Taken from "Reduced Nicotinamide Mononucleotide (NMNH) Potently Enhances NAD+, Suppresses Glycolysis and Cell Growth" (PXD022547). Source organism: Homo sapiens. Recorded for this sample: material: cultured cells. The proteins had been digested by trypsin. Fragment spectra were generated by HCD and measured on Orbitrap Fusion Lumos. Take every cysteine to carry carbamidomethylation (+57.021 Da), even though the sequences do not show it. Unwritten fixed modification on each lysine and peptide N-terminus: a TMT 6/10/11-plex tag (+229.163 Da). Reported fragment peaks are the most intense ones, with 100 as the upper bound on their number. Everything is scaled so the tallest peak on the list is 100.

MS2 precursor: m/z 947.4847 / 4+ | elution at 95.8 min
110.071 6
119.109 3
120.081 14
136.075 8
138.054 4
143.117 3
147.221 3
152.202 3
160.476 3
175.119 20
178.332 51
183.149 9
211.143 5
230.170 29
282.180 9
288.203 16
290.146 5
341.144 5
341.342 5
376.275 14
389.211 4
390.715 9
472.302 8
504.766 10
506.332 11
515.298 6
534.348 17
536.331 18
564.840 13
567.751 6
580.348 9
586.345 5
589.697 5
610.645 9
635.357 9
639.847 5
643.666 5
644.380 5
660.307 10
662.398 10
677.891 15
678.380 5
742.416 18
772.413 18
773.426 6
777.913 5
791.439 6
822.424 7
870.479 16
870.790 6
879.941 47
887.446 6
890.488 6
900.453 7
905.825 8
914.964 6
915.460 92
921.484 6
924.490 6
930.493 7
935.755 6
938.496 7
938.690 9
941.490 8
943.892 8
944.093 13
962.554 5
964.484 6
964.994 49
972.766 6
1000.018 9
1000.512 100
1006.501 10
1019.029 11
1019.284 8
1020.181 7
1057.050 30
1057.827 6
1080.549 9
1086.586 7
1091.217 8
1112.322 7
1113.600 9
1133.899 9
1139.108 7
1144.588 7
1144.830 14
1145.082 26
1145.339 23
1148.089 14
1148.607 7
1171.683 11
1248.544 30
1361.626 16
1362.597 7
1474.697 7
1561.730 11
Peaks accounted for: 110.07: H immonium | 120.08: F immonium | 175.12: y1 | 230.17: intact tag | 290.15: y2 | 389.21: y3 | 472.30: b5^2 | 536.33: b6^2 | 564.84: b7^2 | 567.75: y9^2 | 586.35: b4 | 635.36: y5 | 677.89: b9^2 | 742.42: b10^2 | 772.41: y6 | 822.42: b11^2 | 879.94: b12^2 | 887.45: y7 | 915.46: b13^2 | 964.99: b14^2 | 1000.51: b15^2 | 1006.50: y18-17^2 | 1057.05: b16^2 | 1113.60: b17^2 | 1148.09: b18-18^2 | 1148.61: b18-17^2 | 1248.54: y10 | 1361.63: y11 | 1474.70: y12 | 1561.73: y13
Interpretation: GLADKQGPEECDAVALLSLINSCDHFVVDR
Reliability: 0.99
Formula: C157[13C]8H266N42[15N]2O53S2
Precursor mass error: -0.7 ppm
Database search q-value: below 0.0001
Taxon: Homo sapiens
Neutral mass: 3785.910 Da
Order taken from the database: G1-D4, P8-E9, S22-C23, F26-V27